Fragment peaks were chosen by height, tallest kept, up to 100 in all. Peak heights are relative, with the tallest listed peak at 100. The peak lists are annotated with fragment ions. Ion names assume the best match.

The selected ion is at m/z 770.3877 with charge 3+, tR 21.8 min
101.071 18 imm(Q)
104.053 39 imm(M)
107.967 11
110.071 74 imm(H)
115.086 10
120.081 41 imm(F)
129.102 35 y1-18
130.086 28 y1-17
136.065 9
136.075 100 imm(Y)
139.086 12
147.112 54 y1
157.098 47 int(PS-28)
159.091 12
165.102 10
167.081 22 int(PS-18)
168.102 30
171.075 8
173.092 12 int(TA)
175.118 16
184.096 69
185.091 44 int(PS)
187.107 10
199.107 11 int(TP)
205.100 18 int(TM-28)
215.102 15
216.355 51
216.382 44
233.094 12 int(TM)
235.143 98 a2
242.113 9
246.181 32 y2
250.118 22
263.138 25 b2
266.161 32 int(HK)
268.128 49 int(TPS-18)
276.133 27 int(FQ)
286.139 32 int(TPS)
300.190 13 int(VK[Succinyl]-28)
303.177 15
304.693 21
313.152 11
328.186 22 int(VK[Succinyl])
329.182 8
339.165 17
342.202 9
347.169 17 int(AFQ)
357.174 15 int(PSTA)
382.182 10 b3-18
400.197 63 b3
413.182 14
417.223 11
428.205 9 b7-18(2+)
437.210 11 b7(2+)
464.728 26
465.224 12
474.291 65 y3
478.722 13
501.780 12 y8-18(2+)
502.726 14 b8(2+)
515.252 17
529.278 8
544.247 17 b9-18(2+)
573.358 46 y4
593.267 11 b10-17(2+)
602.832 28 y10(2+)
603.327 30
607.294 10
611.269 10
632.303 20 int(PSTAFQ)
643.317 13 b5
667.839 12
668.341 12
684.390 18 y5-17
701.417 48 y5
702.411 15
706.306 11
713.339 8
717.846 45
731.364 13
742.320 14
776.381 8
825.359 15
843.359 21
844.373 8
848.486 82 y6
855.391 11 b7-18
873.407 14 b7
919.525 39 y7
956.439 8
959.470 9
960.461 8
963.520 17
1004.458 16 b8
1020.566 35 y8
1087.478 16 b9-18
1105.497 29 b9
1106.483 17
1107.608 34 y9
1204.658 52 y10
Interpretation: YVHKDETMTPSTAFQVK[Succinyl]VK
Conf.: high, 99%
Molecular formula: C103H161N25O33S
Calculated monoisotopic mass: 2308.1409 Da
Mass error: +0.1 ppm
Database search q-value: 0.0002
Species: Mus musculus
Neutral mass: 2308.141 Da
Order not shown by the fragments: Y1-V2, K4-D5, E6-T7

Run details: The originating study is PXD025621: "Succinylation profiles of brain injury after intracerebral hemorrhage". Taxonomy: Mus musculus. Recorded for this sample: strain: C57BL/6; material: brain tissue; treatment: sham (saline injection); time: 3 days after surgery; extract: succinyllysine-enriched peptides. Protease for the digest: trypsin. Acquired on Q Exactive HF with HCD.